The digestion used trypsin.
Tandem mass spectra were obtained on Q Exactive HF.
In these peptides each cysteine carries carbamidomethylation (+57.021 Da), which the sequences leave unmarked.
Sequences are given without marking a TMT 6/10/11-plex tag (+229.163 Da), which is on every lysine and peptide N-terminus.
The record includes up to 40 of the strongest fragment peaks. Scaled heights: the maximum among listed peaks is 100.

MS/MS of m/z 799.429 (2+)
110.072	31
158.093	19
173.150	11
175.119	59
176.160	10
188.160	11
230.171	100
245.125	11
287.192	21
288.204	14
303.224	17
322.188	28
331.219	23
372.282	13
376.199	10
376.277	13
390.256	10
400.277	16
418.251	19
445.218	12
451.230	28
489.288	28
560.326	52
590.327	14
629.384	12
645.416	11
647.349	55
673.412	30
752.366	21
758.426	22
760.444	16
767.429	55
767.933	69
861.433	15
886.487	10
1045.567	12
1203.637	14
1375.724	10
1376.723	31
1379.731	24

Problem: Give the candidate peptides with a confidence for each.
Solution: TSAALSTM[Oxidation]GSAISR
P(correct): 0.99

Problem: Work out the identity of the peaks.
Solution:
158.093 y1-NH3
175.119 y1
230.171 tag ion
245.125 y2-NH3
303.224 a1
331.219 b1
390.256 a2
418.251 b2
489.288 b3
560.326 b4
590.327 y6
645.416 a5
673.412 b5
760.444 b6
767.429 precursor-CH4SO++
767.933 precursor-CH4SO++ 13C
1045.567 y11-CH4SO
1203.637 y13-CH4SO
Likely co-fragmented peptide: GITQEQM[Oxidation]NEFR (2+), giving y2 322.188, b2 400.277, y3 451.230, b4 629.384, b5 758.426, b6 886.487